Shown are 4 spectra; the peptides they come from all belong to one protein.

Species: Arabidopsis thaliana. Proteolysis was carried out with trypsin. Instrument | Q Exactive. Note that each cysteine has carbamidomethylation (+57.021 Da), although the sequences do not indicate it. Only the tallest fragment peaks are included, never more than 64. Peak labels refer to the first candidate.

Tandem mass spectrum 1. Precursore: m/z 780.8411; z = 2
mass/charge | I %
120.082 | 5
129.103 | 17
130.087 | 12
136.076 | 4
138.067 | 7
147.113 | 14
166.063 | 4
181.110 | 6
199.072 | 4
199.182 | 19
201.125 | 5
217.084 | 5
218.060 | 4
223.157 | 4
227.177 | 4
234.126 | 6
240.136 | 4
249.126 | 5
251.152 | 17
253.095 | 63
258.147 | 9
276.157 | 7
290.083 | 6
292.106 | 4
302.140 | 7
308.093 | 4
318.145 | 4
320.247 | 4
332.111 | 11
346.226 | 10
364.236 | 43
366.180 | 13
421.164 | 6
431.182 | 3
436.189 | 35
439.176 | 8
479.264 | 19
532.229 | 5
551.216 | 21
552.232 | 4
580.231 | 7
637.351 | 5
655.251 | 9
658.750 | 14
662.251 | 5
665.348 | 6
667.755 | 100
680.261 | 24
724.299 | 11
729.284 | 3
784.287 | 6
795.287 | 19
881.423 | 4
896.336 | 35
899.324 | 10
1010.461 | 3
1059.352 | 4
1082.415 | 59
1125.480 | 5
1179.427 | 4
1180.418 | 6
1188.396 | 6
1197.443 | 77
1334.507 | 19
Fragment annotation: 147.113 is y1 +K, 276.157 is y2 +E, 436.189 is y3 +C, 551.216 is y4 +D, 680.261 is y5 +E, 795.287 is y6 +D, 896.336 is y7 +T, 1082.415 is y8 +W, 1197.443 is y9 +D, 1334.507 is y10 +H, 667.755 is y10^2, 724.299 is y11^2 +L, 227.177 is b2 +IL, 364.236 is b3 +H, 479.264 is b4 +D, 665.348 is b5 +W, 881.423 is b7 +TD, 1010.461 is b8 +E, 129.103 is y1-H2O, 130.087 is y1-NH3, 258.147 is y2-H2O, 662.251 is y5-H2O, 1179.427 is y9-H2O, 1180.418 is y9-NH3, 658.750 is y10-H2O^2, 346.226 is b3-H2O, 199.182 is a2, 637.351 is a5, 199.072 is TD-H2O internal, 217.084 is TD internal, 223.157 is LH-CO internal, 251.152 is LH internal, 253.095 is HD internal, 290.083 is CE internal, 366.180 is LHD internal, 439.176 is HDW internal
Rank 1: ILHDWTDEDCEK
Certainty: 99%
Other candidates: nothing close

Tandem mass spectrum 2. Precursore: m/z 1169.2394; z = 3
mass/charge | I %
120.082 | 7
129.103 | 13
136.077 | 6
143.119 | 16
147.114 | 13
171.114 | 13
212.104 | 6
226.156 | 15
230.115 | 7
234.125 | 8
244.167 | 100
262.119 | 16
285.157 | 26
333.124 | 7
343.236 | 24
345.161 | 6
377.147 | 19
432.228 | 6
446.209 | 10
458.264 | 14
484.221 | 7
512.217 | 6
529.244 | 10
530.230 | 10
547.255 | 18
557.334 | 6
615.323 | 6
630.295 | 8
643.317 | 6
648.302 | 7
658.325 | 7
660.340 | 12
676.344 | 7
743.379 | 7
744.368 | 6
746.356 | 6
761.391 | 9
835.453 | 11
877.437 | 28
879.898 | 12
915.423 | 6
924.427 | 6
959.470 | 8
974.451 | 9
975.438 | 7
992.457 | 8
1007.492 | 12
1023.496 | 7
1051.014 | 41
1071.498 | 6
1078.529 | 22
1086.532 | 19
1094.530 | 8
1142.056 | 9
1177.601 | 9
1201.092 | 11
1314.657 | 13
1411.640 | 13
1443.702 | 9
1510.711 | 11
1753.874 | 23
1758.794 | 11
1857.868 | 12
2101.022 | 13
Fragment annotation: 147.114 is y1 +K, 244.167 is y2 +P, 343.236 is y3 +V, 458.264 is y4 +D, 557.334 is y5 +V, 1007.492 is y9, 1078.529 is y10 +A, 1177.601 is y11 +V, 1314.657 is y12 +H, 1443.702 is y13 +E, 1753.874 is y16 +PNV, 877.437 is y16^2, 2101.022 is y19 +PSY, 1051.014 is y19^2, 1086.532 is y20^2 +A, 1201.092 is y22^2 +TQ, 171.114 is b2 +GI, 285.157 is b3 +N, 432.228 is b4 +F, 547.255 is b5 +D, 660.340 is b6 +L, 761.391 is b7 +T, 992.457 is b9 +CA, 129.103 is y1-H2O, 226.156 is y2-H2O, 1142.056 is y21-NH3^2, 529.244 is b5-H2O, 530.230 is b5-NH3, 643.317 is b6-NH3, 743.379 is b7-H2O, 744.368 is b7-NH3, 974.451 is b9-H2O, 975.438 is b9-NH3, 143.119 is a2, 212.104 is PN internal, 230.115 is TQ internal, 234.125 is NF-CO internal, 262.119 is NF internal, 333.124 is TCA internal, 345.161 is CAL internal, 377.147 is NFD internal, 446.209 is LTCA internal, 658.325 is PSYPNV internal, 676.344 is PNVEHV internal, 120.082 is imm. F, 136.077 is imm. Y
Rank 1: GINFDLTCALTQAPSYPNVEHVAGDMFVDVPK
Certainty: 99%
Other candidates: nothing close

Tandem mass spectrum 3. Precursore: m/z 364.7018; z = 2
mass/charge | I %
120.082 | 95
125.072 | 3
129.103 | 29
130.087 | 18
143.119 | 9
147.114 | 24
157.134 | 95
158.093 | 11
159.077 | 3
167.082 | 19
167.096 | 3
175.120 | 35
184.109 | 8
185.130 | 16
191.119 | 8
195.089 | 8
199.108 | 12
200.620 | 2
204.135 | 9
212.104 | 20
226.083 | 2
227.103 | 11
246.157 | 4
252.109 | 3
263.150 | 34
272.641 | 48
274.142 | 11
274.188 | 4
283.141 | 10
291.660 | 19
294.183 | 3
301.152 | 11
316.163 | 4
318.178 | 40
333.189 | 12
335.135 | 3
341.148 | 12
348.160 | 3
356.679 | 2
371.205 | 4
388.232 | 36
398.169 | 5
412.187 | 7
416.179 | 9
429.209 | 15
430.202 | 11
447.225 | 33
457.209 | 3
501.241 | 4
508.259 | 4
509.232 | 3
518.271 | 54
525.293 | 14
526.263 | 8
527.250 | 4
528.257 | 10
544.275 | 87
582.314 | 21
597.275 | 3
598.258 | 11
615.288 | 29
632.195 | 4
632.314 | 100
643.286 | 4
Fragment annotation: 147.114 is y1 +K, 204.135 is y2 +G, 318.178 is y3 +N, 447.225 is y4 +E, 544.275 is y5 +P, 272.641 is y5^2, 185.130 is b2 +AL, 129.103 is y1-H2O, 130.087 is y1-NH3, 301.152 is y3-NH3, 429.209 is y4-H2O, 526.263 is y5-H2O, 527.250 is y5-NH3, 157.134 is a2, 341.148 is PEN internal, 398.169 is PENG internal
Rank 1: ALPENGK
Certainty: 98%
Other candidates: nothing close

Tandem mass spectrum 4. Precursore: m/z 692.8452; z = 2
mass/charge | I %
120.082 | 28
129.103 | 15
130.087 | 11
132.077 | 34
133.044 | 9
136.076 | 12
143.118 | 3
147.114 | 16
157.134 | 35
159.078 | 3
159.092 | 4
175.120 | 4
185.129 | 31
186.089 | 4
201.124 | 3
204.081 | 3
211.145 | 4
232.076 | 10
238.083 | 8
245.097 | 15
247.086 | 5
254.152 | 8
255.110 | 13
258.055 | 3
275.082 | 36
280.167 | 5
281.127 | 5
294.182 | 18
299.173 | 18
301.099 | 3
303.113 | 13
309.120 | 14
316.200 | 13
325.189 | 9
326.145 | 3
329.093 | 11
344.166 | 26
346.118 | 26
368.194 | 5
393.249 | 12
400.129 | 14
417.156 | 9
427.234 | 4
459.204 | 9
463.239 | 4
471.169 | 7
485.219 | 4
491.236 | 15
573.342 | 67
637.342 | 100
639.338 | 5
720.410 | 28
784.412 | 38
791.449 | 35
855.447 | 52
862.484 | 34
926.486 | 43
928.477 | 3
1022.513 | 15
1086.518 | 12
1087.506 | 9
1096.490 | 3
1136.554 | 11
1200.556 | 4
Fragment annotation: 147.114 is y1 +K, 294.182 is y2 +F, 393.249 is y3 +V, 637.342 is y5 +PM(+15.99), 784.412 is y6 +F, 855.447 is y7 +A, 926.486 is y8 +A, 1086.518 is y9 +C, 1200.556 is y10 +N, 185.129 is b2 +LA, 299.173 is b3 +N, 459.204 is b4 +C, 129.103 is y1-H2O, 130.087 is y1-NH3, 573.342 is y5-CH4SO, 720.410 is y6-CH4SO, 791.449 is y7-CH4SO, 862.484 is y8-CH4SO, 1022.513 is y9-CH4SO, 1136.554 is y10-CH4SO, 157.134 is a2, 186.089 is AN internal, 204.081 is CA-CO internal, 232.076 is CA internal, 245.097 is PM(+15.99) internal, 247.086 is NC-CO internal, 275.082 is NC internal, 303.113 is CAA internal, 344.166 is PM(+15.99)V internal, 346.118 is ANC internal, 417.156 is ANCA internal, 491.236 is FPM(+15.99)V internal, 120.082 is imm. F, 133.044 is imm. C(cam)
Rank 1: LANCAAFPM(+15.99)VFK
Certainty: 99%
Other candidates: nothing close

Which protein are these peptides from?
Indole glucosinolate O-methyltransferase 5 (IGMT5, Q9SRD4).

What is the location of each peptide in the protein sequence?
LANCAAFPMVFK (22-33), GINFDLTCALTQAPSYPNVEHVAGDMFVDVPK (228-259), ILHDWTDEDCEK (268-279), ALPENGK (287-293).

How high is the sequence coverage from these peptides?
Coverage by residue: 63 of 367 (17%).